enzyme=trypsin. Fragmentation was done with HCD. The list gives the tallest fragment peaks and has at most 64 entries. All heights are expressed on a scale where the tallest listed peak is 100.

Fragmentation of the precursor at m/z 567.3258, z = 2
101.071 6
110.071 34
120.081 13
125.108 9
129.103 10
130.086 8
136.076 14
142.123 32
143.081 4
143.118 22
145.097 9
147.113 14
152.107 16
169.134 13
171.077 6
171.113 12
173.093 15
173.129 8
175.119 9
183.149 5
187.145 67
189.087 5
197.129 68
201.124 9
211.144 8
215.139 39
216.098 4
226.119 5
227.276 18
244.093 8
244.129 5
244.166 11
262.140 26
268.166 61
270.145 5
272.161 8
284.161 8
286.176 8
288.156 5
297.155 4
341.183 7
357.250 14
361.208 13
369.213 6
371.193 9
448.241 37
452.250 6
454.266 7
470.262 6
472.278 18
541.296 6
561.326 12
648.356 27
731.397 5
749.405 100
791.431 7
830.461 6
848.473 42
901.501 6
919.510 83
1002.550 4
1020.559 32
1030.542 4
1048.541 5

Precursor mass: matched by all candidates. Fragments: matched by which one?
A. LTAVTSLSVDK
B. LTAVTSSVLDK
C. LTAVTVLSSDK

A fits best. Ion matches (b and y): 12 for A, 10 for B and 9 for C.

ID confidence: almost certain, 99%
Assigned peaks:
- 749.41: y7
- 919.51: y9
- 197.13: b2-H2O
- 187.15: a2
- 268.17: b3-H2O
- 848.47: y8
- 215.14: b2
- 448.24: y4
- 1020.56: y10
- 648.36: y6
- 262.14: y2
- 143.12: int. AV-CO
- 173.09: int. TA
- 147.11: y1
- 361.21: y3
- 171.11: int. AV
- 561.33: y5
- 129.10: y1-H2O
- 145.10: int. TA-CO
- 201.12: int. VT
- 272.16: y5-H2O^2
- 173.13: int. VT-CO
- 286.18: b3
- 130.09: y1-NH3
- 830.46: y8-H2O
- 901.50: y9-H2O
- 171.08: int. TS-H2O
- 270.15: int. VTS-H2O
- 189.09: int. TS
- 731.40: y7-H2O
- 244.13: y2-H2O
- 288.16: int. VTS
- 1002.55: y10-H2O